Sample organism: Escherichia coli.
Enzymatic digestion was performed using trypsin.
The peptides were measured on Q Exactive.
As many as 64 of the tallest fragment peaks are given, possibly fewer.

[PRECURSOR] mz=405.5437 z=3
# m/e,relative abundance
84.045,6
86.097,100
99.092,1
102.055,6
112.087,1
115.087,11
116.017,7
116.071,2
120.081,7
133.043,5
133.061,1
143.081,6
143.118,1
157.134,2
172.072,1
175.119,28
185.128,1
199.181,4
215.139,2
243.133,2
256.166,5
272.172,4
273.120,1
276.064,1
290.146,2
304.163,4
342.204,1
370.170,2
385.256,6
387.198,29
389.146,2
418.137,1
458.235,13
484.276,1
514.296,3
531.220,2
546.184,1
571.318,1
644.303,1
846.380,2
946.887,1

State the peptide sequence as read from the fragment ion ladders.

Precursor: m/z 405.5437; charge: 3+; neutral mass: 1213.609 Da.

y series read C-terminus first; origin at water plus a proton (19.018):
y1 175.119: +156.101 = R
y2 290.146: +115.027 = D
y3 387.198: +97.052 = P
y4 458.235: +71.037 = A
y5 571.318: +113.083 = L/I
y7 846.380: +275.062 = tentatively C(+57.02) + D, order unknown
From the last y ion to the intact peptide (MH+): 368.24 = a gap that this step does not resolve

From a start of one proton (1.007), the b ions read from the N-terminal end:
b2 143.081: +142.074 = tentatively A + A
b3 256.166: +113.085 = L/I
b5 484.276: +228.110 = tentatively D + L/I, or E + V, or M + P, order unknown
b6 644.303: +160.027 = C(+57.02)

The complement of y 846.380 lies 113.08 from b 256.166: L/I
The complement of y 846.380 lies 115.03 from b 484.276: D

So far the sequence reads <142.074>LLDC[Carbamidomethyl]LAPDR, with masses in place of the unread parts. Leu and Ile weigh the same, so both are written L.

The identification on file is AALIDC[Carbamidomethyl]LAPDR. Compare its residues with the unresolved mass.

AA weighs 142.074, for the gap of 142.074.
Calculated mass 1213.613 Da; observed 1213.609 Da.

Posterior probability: 99%
Identified fragments:
175.119 y1
290.146 y2
387.198 y3
458.235 y4
571.318 y5
846.380 y7
143.081 b2
256.166 b3
484.276 b5
644.303 b6
273.120 y2-NH3
370.170 y3-NH3
115.087 a2
157.134 internal AL-CO
185.128 internal AL
276.064 internal DC[Carbamidomethyl]
342.204 internal LID
389.146 internal IDC[Carbamidomethyl]
86.097 imm L/I
112.087 imm R-NH3
133.043 imm C(cam)